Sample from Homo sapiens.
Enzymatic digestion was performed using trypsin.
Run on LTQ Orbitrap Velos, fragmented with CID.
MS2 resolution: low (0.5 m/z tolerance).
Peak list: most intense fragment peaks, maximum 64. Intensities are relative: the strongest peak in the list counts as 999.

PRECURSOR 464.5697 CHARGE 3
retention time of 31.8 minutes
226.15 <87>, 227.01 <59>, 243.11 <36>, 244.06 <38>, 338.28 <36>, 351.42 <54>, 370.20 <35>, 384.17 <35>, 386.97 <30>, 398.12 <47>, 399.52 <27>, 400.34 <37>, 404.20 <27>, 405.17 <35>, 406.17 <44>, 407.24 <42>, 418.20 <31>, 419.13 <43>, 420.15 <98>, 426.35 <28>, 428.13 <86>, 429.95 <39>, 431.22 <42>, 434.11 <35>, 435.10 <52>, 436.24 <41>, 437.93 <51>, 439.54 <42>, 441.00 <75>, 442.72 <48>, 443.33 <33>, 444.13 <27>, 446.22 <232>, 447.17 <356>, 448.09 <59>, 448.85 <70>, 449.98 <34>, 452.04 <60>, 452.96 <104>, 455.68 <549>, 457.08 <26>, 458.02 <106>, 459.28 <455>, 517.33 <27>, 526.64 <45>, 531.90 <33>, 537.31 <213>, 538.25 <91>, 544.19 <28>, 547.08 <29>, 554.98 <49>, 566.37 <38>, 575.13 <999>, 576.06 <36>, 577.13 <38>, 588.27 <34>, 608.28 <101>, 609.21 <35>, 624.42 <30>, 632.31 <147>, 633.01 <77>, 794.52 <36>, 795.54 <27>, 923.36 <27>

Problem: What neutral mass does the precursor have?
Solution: Evaluating 3 × (m/z − 1.00728) gives 1390.687 Da.

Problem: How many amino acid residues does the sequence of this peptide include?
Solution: Peptide length = 11 residues.

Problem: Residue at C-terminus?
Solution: Arginine, R.

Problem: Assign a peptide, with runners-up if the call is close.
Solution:
1. KDPKEWAAQYR | 99%

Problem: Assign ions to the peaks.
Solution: {"b2-H2O": 226.15, "b2": 244.06, "y2": 338.28, "b7^2+": 428.13, "y4": 537.31, "y4 isotope": 538.25, "y9^2+": 575.13, "y5": 608.28, "y10^2+": 632.31, "y6": 794.52, "y7": 923.36}

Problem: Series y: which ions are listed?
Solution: y2, y4, y5, y6, y7, y9 and y10.

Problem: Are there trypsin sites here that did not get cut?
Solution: Yes, 2; the enzyme did not cut after K1 and K4.